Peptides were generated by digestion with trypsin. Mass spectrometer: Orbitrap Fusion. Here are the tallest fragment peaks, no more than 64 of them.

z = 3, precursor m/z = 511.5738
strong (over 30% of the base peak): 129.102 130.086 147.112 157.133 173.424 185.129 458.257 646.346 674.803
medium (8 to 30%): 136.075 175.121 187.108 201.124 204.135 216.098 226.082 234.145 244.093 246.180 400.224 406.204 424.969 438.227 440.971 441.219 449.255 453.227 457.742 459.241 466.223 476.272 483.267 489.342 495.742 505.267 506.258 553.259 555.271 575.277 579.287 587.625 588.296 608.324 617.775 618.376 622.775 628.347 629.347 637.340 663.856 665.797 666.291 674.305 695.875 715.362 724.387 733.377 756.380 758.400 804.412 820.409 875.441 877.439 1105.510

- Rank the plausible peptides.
  ALNEN[+0.9840]DAADDKEVK
ID confidence: 98%

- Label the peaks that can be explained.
  157.133  a2
129.102  y1-H2O
674.803  y12++
130.086  y1-NH3
147.112  y1
185.129  b2
553.259  y10++
1105.510  y10
666.291  y12-NH3++
733.377  y6
804.412  y7
875.441  y8
246.180  y2
495.742  y9++
665.797  y12-H2O++
438.227  y8++
715.362  y6-H2O
617.775  y11++